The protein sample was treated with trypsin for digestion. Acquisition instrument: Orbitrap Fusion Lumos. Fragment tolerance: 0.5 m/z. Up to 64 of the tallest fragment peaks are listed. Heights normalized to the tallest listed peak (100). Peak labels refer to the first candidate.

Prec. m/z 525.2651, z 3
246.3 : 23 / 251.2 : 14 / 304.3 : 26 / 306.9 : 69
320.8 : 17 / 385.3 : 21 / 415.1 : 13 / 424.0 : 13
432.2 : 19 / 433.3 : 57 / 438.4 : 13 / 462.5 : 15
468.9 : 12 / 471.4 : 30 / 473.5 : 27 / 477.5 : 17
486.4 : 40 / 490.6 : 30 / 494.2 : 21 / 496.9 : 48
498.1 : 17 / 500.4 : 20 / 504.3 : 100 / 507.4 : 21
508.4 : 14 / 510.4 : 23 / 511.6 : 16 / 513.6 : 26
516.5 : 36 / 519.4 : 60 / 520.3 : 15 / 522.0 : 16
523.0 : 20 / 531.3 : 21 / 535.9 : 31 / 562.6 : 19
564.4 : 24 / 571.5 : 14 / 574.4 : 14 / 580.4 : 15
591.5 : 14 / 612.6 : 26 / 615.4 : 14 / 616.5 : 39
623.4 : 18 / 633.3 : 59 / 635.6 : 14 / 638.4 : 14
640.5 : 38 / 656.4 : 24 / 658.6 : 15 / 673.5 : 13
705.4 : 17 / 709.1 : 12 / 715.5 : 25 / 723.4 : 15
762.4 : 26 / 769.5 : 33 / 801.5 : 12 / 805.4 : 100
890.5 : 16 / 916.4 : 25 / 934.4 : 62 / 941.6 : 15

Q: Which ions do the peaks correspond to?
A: 304.3 = y2 +ER; 433.3 = y3 +E; 504.3 = y4 +A; 633.3 = y5 +E; 805.4 = y6 +D[Carbamidomethyl]; 934.4 = y7 +E; 723.4 = y11^2; 640.5 = b5; 320.8 = b5^2; 769.5 = b6 +E; 385.3 = b6^2; 941.6 = b7 +D[Carbamidomethyl]; 471.4 = b7^2; 535.9 = b8^2 +E; 571.5 = b9^2 +A; 623.4 = b5-NH3; 462.5 = b7-H2O^2; 519.4 = p-H2O^3

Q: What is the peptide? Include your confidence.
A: KRELIED[Carbamidomethyl]EAEER
How sure: 0.90

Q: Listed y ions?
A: y2, y3, y4, y5, y6, y7 and y11.